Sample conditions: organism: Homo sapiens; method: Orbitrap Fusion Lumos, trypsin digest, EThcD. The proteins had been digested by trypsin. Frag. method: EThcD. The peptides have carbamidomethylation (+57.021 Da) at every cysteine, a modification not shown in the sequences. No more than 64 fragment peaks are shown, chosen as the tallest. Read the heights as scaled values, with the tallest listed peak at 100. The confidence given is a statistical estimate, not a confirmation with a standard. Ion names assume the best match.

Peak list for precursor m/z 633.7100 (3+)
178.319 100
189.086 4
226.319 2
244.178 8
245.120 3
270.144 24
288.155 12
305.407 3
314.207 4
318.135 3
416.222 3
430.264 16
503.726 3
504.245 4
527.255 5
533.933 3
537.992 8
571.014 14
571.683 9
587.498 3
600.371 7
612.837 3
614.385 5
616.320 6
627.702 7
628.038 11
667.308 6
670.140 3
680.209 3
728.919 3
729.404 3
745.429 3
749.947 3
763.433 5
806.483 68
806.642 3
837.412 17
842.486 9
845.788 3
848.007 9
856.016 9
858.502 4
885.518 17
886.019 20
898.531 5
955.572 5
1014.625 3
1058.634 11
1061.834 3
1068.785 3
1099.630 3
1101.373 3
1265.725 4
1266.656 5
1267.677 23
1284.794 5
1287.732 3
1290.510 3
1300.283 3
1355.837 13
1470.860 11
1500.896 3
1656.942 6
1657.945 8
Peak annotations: 189.086 b2+; 244.178 z2+; 270.144 b3-H2O+; 288.155 b3+; 537.992 y14+++; 571.014 y15+++; 614.385 c6+; 616.320 z5+; 627.702 prec-H2O+++; 628.038 prec-H2O+++ isotope; 729.404 z6+; 745.429 y6+; 749.947 z13++; 806.483 y14++; 842.486 z7+; 848.007 z15++; 856.016 y15++; 858.502 y7+; 885.518 c16++; 886.019 c16++ isotope; 898.531 z16++; 955.572 z8+; 1058.634 c10+; 1284.794 c12+; 1355.837 c13+; 1470.860 c14+; 1656.942 c15+; 1657.945 c15+ isotope
Peptide call: STVPVIHPPLLLADWLK
Confidence in the match: 99%
Runners-up: n/a
Modified residues: none
Chemical formula: C92H147N21O22
Calculated monoisotopic mass: 1898.1030 Da
Matched intensity: 53%
Bonds covered: 13 of 16
Precursor neutral mass: 1898.108 Da
Order not shown by the fragments: V5-I6, H7-P9